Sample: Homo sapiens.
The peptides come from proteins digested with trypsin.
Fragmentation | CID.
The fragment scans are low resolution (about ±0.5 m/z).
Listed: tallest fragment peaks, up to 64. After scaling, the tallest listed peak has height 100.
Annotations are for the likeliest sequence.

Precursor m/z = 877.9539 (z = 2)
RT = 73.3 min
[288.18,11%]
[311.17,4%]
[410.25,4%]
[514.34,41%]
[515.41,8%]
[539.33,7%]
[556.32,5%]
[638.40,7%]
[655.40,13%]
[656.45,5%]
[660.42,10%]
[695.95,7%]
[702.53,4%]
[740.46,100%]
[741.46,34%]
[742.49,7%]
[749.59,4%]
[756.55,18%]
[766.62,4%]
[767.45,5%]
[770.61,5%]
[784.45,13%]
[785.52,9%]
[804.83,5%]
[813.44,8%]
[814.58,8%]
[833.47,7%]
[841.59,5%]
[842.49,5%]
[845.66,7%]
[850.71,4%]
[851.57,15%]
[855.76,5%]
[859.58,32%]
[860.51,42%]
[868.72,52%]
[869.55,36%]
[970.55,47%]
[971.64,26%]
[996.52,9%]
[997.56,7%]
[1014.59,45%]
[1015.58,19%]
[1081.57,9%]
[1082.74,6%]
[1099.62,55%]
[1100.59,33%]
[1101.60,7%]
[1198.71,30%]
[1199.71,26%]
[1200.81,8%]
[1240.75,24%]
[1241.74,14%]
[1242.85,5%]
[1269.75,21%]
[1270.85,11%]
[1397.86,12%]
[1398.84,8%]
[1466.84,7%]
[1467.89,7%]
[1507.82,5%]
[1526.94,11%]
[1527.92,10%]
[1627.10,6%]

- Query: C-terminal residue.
  It is lysine (K).

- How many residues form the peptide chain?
  Residue count: 15.

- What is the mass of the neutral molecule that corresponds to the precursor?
  Using (m/z − 1.00728) × 2, the mass is 1753.893 Da.

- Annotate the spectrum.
  - 655.40: y6
- 971.64: y8 +C(cam)R
- 784.45: b7
- 756.55: b13++
- 1198.71: y10-NH3
- 767.45: b7-NH3
- 868.72: precursor-H2O++
- 656.45: y6 M+1
- 785.52: b7 M+1

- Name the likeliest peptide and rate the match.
  HEASDFPC(cam)RVAKLPK
Assignment confidence: 98%
Not ruled out: nothing close

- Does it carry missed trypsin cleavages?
  2; cleavage was missed after R9 and K12.

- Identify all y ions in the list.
  y6 and y8.